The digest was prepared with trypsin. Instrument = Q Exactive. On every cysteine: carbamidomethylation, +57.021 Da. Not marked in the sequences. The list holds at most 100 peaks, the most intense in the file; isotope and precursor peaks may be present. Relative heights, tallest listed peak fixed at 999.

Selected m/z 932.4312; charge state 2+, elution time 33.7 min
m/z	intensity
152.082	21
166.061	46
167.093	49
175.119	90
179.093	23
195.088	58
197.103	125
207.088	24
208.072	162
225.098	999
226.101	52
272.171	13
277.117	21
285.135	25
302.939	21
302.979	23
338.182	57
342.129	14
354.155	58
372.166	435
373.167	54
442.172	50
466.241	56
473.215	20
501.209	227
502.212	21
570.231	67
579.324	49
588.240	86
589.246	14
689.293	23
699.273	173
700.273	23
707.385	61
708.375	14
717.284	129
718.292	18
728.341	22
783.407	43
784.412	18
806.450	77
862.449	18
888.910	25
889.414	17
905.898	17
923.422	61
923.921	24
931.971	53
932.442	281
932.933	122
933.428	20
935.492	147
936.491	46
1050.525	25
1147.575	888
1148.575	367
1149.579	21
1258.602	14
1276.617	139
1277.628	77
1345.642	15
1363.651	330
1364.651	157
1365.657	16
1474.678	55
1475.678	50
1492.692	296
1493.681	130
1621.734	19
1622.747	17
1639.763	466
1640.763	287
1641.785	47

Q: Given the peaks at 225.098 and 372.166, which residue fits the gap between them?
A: Spacing 147.068 -> phenylalanine (F), residue mass 147.068.

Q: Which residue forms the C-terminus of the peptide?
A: R = arginine.

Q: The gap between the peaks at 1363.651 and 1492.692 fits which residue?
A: For a gap of 129.041, the match is glutamate (E), with residue mass 129.043.

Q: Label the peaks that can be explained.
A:
- y1, 175.119
- a2, 197.103
- b2-H2O, 207.088
- b2, 225.098
- b2 iso1, 226.101
- int. FE, 277.117
- int. HF, 285.135
- y2, 338.182
- int. EPD, 342.129
- b3-H2O, 354.155
- b3, 372.166
- b3 iso1, 373.167
- y3, 466.241
- a4, 473.215
- b4, 501.209
- b4 iso1, 502.212
- b5-H2O, 570.231
- y4, 579.324
- b5, 588.240
- b5 iso1, 589.246
- a6, 689.293
- b6-H2O, 699.273
- b6-H2O iso1, 700.273
- y5, 707.385
- b6, 717.284
- b6 iso1, 718.292
- y6, 806.450
- y14^2+, 888.910
- y14^2+ iso1, 889.414
- prec-H2O^2+, 923.422
- prec-H2O^2+ iso1, 923.921
- y7, 935.492
- y7 iso1, 936.491
- y8, 1050.525
- y9, 1147.575
- y9 iso1, 1148.575
- y9 iso2, 1149.579
- y10-H2O, 1258.602
- y10, 1276.617
- y10 iso1, 1277.628
- y11-H2O, 1345.642
- y11, 1363.651
- y11 iso1, 1364.651
- y11 iso2, 1365.657
- y12-H2O, 1474.678
- y12-H2O iso1, 1475.678
- y12, 1492.692
- y13, 1639.763
- y13 iso1, 1640.763

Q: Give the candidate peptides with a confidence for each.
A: SHFESEPDEVQLQYR
Reliability: 99%
Lower-ranked matches: none in contention